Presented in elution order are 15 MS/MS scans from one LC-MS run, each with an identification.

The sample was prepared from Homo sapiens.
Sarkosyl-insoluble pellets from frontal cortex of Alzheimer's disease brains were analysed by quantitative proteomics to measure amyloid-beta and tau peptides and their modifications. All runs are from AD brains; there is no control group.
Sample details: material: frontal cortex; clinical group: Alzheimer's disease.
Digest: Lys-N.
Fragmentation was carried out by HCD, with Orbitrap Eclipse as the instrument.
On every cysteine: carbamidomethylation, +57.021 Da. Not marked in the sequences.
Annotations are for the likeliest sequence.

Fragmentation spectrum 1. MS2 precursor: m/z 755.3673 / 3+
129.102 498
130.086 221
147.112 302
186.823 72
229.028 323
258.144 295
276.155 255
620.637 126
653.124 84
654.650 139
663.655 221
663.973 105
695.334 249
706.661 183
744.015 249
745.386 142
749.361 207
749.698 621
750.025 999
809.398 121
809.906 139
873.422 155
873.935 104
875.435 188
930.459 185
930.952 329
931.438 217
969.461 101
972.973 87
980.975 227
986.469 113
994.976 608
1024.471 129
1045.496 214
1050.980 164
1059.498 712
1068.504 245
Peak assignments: 147.112 y1, 276.155 y2, 695.334 y11++, 1068.504 y17++, 875.435 b7, 809.398 b13++, 873.422 b14++, 930.459 b15++, 994.976 b16++, 1059.498 b17++, 129.102 y1-H2O, 130.086 y1-NH3, 258.144 y2-H2O, 1024.471 y16-NH3++, 986.469 b16-NH3++, 1050.980 b17-NH3++, 749.361 p-H2O+++, 749.698 p-NH3+++, 809.906 b13++ iso1
Peptide candidates:
1. KAQFERDLQTRDEQNEEK	high, 90%
Modifications: none
Molecular formula: C93H150N30O36
Theoretical neutral mass: 2263.0829 Da
Protein's organism: Homo sapiens
Residues whose order the peaks leave open: A2-D7, L8-E13

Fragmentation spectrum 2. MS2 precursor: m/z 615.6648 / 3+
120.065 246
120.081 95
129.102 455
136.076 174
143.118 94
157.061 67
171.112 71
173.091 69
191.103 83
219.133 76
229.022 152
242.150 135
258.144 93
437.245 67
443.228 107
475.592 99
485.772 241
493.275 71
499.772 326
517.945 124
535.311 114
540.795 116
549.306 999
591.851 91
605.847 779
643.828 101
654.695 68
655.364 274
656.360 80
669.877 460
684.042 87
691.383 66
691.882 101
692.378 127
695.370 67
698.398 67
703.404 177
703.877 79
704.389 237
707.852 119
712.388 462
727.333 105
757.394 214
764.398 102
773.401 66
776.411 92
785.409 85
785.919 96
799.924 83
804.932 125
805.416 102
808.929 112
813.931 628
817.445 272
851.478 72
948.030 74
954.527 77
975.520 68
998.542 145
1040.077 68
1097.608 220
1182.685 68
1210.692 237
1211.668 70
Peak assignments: 219.133 y2, 757.394 b7, 443.228 b8++, 998.542 b9, 499.772 b9++, 1097.608 b10, 549.306 b10++, 1210.692 b11, 605.847 b11++, 669.877 b12++, 785.409 b15++, 813.931 b16++, 258.144 y3-H2O, 540.795 b10-NH3++, 704.389 b13-H2O++, 776.411 b15-H2O++, 804.932 b16-H2O++, 805.416 b16-NH3++, 143.118 internal GL-CO, 171.112 internal GL, 242.150 internal QI
Peptide candidates:
1. KGTGREQQIVIQSSGGLS	high, 90%
Modifications: none
Molecular formula: C76H133N25O28
Theoretical neutral mass: 1843.9752 Da
Protein's organism: Homo sapiens
Residues whose order the peaks leave open: K1-Q7, S13-G15, L17-S18

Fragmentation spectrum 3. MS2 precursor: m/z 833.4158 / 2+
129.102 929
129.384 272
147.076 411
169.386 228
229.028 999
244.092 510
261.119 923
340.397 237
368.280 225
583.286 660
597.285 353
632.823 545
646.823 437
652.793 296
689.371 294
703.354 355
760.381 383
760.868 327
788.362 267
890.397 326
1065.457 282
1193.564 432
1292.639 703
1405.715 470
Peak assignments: 147.076 y1, 261.119 y2, 890.397 b8, 1193.564 b11, 597.285 b11++, 1292.639 b12, 646.823 b12++, 1405.715 b13, 703.354 b13++, 760.381 b14++, 244.092 y2-NH3
Peptide candidates:
1. KVCGDSDKGFVVINQ	high, 90%
Modifications: only the fixed ones
Molecular formula: C71H116N20O24S
Theoretical neutral mass: 1664.8192 Da
Protein's organism: Homo sapiens
Residues whose order the peaks leave open: K1-K8, G9-V11

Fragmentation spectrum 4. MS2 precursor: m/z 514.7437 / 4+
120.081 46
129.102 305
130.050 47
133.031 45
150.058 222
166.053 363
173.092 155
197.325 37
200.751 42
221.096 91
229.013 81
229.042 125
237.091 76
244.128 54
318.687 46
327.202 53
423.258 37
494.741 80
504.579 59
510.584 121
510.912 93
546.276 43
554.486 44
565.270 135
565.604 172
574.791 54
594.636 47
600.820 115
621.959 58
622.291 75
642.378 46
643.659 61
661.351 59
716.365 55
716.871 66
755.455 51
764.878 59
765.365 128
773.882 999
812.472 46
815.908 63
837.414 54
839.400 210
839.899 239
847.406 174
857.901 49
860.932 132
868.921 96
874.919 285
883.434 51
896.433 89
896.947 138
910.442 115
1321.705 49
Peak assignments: 166.053 y1, 237.091 y2, 716.365 b12++, 773.882 b13++, 839.400 b14++, 874.919 b15++, 910.442 b16++, 173.092 y2-CH4SO, 244.128 y3-CH4SO, 764.878 b13-H2O++, 765.365 b13-NH3++, 716.871 b12++ iso1, 839.899 b14++ iso1
Peptide candidates:
1. KARLAEQAERYDDMAAAM(+15.99)	high, 90%
Modifications: oxidation on M18
Molecular formula: C84H138N26O30S2
Theoretical neutral mass: 2054.9514 Da
Protein's organism: Homo sapiens
Residues whose order the peaks leave open: K1-D12

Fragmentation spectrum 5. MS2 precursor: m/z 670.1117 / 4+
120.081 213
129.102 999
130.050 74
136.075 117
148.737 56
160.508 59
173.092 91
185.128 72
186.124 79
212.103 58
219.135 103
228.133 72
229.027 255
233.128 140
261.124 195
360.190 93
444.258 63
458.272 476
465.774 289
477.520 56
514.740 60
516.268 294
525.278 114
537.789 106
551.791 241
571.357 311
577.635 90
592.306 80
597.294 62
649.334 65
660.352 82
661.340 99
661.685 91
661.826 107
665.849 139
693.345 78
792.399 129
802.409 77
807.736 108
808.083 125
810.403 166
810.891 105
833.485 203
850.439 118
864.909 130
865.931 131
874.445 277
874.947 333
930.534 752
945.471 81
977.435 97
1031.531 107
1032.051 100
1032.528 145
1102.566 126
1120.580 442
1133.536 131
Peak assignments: 458.272 y4, 571.357 y5, 833.485 y7, 930.534 y8, 465.774 y8++, 1032.051 y19++, 807.736 y22+++, 850.439 y23+++, 129.102 b2++, 810.403 b15++, 874.445 b16++, 945.471 y17-NH3++, 865.931 b16-NH3++, 665.849 p-NH3++++, 186.124 internal GK, 228.133 internal NL, 233.128 internal PY-CO, 261.124 internal PY, 360.190 internal PYV, 136.075 imm. Y, 874.947 b16++ iso1
Peptide candidates:
1. KKMNLGVGAYRDDNGKPYVLPSVR	high, 90%
Modifications: none
Molecular formula: C118H193N35O34S
Theoretical neutral mass: 2676.4170 Da
Protein's organism: Homo sapiens
Residues whose order the peaks leave open: M3-L5, G6-G15, Y18-V19, P21-R24

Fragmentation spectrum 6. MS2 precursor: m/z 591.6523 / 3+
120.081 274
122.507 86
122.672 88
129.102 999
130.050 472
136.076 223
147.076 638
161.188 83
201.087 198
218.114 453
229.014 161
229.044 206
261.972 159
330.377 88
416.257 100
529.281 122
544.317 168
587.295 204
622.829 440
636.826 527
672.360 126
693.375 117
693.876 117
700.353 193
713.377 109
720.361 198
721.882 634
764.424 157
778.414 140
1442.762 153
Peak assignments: 147.076 y1, 218.114 y2, 529.281 b6, 587.295 b12++, 636.826 b13++, 693.375 b14++, 1442.762 b15, 721.882 b15++, 778.414 b16++, 130.050 y1-NH3, 201.087 y2-NH3, 713.377 b15-NH3++, 693.876 b14++ iso1
Peptide candidates:
1. KTGNAGSRLACGVIGIAQ	high, 90%
Modifications: only the fixed ones
Molecular formula: C73H129N25O24S
Theoretical neutral mass: 1771.9363 Da
Protein's organism: Homo sapiens
Residues whose order the peaks leave open: K1-G6, S7-G12

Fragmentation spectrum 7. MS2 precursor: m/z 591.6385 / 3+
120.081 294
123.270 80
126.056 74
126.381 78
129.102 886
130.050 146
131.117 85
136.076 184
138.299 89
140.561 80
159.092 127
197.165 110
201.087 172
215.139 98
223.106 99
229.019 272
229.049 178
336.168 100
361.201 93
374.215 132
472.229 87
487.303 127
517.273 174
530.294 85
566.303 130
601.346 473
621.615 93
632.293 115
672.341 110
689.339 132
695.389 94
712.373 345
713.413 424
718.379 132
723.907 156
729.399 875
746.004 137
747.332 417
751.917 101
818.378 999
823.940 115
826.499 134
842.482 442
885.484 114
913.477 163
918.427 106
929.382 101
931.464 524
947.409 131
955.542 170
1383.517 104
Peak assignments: 517.273 y4, 632.293 y5, 747.332 y6, 818.378 y7, 947.409 y8, 713.413 b7, 826.499 b8, 955.542 b9, 929.382 y8-H2O
Peptide candidates:
1. KILDSVGIEADDDRLN	high, 90%
Modifications: none
Molecular formula: C74H125N21O29
Theoretical neutral mass: 1771.8952 Da
Protein's organism: Homo sapiens
Residues whose order the peaks leave open: K1-G7, D13-N16

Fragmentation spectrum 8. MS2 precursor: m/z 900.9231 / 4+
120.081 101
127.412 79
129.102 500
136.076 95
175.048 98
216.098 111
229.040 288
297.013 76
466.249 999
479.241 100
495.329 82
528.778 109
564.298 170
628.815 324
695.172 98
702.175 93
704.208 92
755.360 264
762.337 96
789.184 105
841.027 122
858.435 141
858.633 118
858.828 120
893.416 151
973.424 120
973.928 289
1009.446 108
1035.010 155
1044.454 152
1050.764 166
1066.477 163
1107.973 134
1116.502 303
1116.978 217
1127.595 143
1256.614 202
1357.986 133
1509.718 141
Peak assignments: 466.249 y4, 1509.718 y13, 755.360 y13++, 893.416 y15++, 973.424 y16++, 1116.502 y19++, 479.241 b8++, 528.778 b9++, 1127.595 b10, 564.298 b10++, 1256.614 b11, 628.815 b11++, 1107.973 y19-NH3++, 216.098 internal TN, 120.081 imm. F, 136.076 imm. Y
Peptide candidates:
1. KAYHEQLSVAEITNACFEPANQMVKCDPRHG	high, 90%
Modifications: only the fixed ones
Molecular formula: C153H238N46O49S3
Theoretical neutral mass: 3599.6708 Da
Residues whose order the peaks leave open: K1-S8, T13-A15, F17-E18, P19-D27, P28-G31

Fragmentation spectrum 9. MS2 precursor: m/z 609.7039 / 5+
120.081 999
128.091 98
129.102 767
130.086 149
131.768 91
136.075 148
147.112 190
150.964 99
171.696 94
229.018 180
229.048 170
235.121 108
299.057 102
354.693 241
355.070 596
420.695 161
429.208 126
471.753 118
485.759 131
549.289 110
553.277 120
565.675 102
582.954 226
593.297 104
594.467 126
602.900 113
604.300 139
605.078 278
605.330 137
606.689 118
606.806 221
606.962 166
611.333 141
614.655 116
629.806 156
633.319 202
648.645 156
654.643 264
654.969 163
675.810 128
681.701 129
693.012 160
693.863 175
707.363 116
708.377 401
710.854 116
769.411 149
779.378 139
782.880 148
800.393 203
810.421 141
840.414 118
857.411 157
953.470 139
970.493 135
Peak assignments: 611.333 y5, 708.377 y6, 354.693 y6++, 629.806 y11++, 693.863 y12++, 654.643 y17+++, 857.411 b7, 429.208 b7++, 970.493 b8, 485.759 b8++, 420.695 b7-NH3++, 953.470 b8-NH3, 120.081 imm. F
Peptide candidates:
1. KDRINDDLISEFPDKFGSCVPHTTRP	high, 90%
Modifications: only the fixed ones
Molecular formula: C132H206N38O43S
Theoretical neutral mass: 3043.4822 Da
Residues whose order the peaks leave open: K1-D7, S10-D14, F16-V20, H22-P26

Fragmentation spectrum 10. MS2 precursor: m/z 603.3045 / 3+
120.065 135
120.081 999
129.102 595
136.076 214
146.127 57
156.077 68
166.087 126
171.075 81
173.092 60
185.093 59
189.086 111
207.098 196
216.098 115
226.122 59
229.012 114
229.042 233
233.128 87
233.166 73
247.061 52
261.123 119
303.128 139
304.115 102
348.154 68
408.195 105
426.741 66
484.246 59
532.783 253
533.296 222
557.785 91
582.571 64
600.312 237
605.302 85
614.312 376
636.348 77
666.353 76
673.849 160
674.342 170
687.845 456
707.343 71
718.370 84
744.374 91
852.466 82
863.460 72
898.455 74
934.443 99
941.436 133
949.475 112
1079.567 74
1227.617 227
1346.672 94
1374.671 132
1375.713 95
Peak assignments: 207.098 y2, 484.246 b8++, 532.783 b9++, 1227.617 b10, 614.312 b10++, 1374.671 b11, 687.845 b11++, 744.374 b12++, 189.086 y2-H2O, 303.128 y3-H2O, 304.115 y3-NH3, 949.475 b8-H2O, 605.302 b10-H2O++, 185.093 internal SP, 216.098 internal NT, 233.128 internal PY-CO, 261.123 internal PY, 348.154 internal SPY, 408.195 internal PYF, 120.081 imm. F, 136.076 imm. Y
Peptide candidates:
1. KFDRGYISPYFINTS	high, 90%
Modifications: none
Molecular formula: C85H122N20O24
Theoretical neutral mass: 1806.8941 Da
Protein's organism: Homo sapiens
Residues whose order the peaks leave open: K1-S8, T14-S15

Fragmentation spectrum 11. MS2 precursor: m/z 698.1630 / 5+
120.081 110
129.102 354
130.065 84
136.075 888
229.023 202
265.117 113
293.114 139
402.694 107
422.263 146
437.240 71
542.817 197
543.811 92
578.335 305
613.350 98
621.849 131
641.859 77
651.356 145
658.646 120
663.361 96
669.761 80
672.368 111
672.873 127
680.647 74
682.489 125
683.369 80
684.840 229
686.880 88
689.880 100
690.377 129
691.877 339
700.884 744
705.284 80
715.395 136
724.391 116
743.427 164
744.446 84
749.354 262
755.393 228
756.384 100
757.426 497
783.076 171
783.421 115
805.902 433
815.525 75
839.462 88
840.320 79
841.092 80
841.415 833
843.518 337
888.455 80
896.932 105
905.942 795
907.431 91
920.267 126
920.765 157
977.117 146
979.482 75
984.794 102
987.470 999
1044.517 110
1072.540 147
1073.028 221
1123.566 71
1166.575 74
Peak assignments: 755.393 y6, 684.840 y11++, 749.354 y12++, 805.902 y13++, 841.415 y14++, 905.942 y15++, 987.470 y16++, 658.646 y16+++, 1072.540 y18++, 1166.575 y20++, 744.446 b7, 843.518 b8, 422.263 b8++, 542.817 b11++, 578.335 b12++, 621.849 b13++, 672.368 b14++, 700.884 b15++, 757.426 b16++, 896.932 y15-H2O++, 613.350 b13-NH3++, 663.361 b14-H2O++, 691.877 b15-H2O++, 815.525 a8, 265.117 internal YE-CO, 293.114 internal YE, 120.081 imm. F, 136.075 imm. Y, 672.873 b14++ iso1
Peptide candidates:
1. KGLFRAAVPSGASTGIYEALELRDNDKTRYMG	high, 90%
Modifications: none
Molecular formula: C152H244N44O48S
Theoretical neutral mass: 3485.7725 Da
Protein's organism: Homo sapiens
Residues whose order the peaks leave open: K1-A7, P9-G11, L22-D26, K27-G32

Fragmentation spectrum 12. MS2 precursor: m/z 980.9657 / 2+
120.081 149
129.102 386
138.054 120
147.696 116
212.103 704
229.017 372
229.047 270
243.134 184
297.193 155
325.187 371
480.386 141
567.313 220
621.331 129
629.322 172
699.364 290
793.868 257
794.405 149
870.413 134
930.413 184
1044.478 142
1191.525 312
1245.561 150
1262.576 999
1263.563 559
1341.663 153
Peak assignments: 699.364 y6, 629.322 b6, 930.413 b9, 1191.525 b12, 793.868 b16++, 325.187 internal PNI, 567.313 internal PNILE, 120.081 imm. F
Peptide candidates:
1. KDATNVGDEGGFAPNILEN	high, 90%
Modifications: none
Molecular formula: C83H129N23O32
Theoretical neutral mass: 1959.9174 Da
Residues whose order the peaks leave open: K1-V6, G7-E9, G10-F12, P14-I16, L17-N19

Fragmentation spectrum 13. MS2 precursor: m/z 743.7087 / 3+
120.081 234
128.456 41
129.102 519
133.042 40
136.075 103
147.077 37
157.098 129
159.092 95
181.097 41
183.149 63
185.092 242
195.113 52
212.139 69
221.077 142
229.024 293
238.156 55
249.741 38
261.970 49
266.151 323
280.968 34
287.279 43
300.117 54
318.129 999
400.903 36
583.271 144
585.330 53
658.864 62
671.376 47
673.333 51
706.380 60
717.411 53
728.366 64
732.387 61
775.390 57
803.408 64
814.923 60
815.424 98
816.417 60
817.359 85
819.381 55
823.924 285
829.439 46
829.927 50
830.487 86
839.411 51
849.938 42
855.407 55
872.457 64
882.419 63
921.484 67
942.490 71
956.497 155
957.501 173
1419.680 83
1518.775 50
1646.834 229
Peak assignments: 221.077 y2, 318.129 y3, 583.271 y6, 717.411 b5, 585.330 b9++, 658.864 b10++, 1646.834 b13, 823.924 b13++, 872.457 b14++, 956.497 b16++, 300.117 y3-H2O, 814.923 b13-H2O++, 157.098 internal PS-CO, 185.092 internal PS, 195.113 internal PP, 266.151 internal PPA, 120.081 imm. F, 159.092 imm. W, 815.424 b13-H2O++ iso1
Peptide candidates:
1. KVWFRIPNQFQSDPPAPSD	high, 90%
Modifications: none
Molecular formula: C103H149N27O29
Theoretical neutral mass: 2228.1015 Da
Protein's organism: Homo sapiens
Residues whose order the peaks leave open: K1-R5, I6-Q9, Q11-D13, P15-A16, S18-D19

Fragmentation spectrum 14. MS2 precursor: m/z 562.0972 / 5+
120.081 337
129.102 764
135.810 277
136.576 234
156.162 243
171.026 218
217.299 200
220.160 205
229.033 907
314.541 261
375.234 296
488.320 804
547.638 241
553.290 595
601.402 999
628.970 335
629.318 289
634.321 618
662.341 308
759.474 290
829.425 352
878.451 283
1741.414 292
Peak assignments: 375.234 y3, 488.320 y4, 601.402 y5, 759.474 y7, 829.425 b14++, 553.290 b14+++, 634.321 b16+++, 120.081 b2-H2O++
Peptide candidates:
1. KQAEFGRREIEIAEQDM(+15.99)SALISLR	high, 90%
Modifications: oxidation on M17
Molecular formula: C119H200N36O40S
Theoretical neutral mass: 2805.4443 Da
Protein's organism: Homo sapiens
Residues whose order the peaks leave open: K1-E14, Q15-D16, S18-A19, S22-R24

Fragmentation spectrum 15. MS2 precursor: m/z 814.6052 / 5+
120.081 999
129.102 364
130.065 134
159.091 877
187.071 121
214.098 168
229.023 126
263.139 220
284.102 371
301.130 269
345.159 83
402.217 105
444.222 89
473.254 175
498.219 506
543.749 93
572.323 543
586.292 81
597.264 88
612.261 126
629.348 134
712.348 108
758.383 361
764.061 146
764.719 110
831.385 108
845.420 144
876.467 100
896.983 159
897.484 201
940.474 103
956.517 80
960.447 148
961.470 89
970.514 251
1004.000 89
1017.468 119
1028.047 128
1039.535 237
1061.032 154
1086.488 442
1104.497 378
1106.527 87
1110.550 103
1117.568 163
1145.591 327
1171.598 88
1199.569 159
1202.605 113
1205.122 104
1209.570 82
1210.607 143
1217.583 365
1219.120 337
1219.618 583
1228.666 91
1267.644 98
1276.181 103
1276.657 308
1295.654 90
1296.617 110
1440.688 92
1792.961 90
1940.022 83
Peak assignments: 263.139 y2, 1028.047 y18++, 1276.657 y23++, 402.217 b3, 473.254 b4, 572.323 b5, 629.348 b6, 758.383 b7, 845.420 b8, 960.447 b9, 1017.468 b10, 1104.497 b11, 1217.583 b12, 1940.022 y17-H2O, 970.514 y17-H2O++, 1219.120 y22-H2O++, 1219.618 y22-NH3++, 1267.644 y23-H2O++, 1086.488 b11-H2O, 543.749 b11-H2O++, 187.071 internal GE, 301.130 internal WN, 345.159 internal CIA, 444.222 internal GSIW, 498.219 internal PDGID, 712.348 internal PKELED, 120.081 imm. F, 159.091 imm. W
Peptide candidates:
1. KCIAVGESDGSIWNPDGIDPKELEDFKLQHGSILGFP	high, 90%
Modifications: only the fixed ones
Molecular formula: C182H278N46O58S
Theoretical neutral mass: 4067.9939 Da
Residues whose order the peaks leave open: K1-I3, W13-N14, P15-D19, P20-G35, F36-P37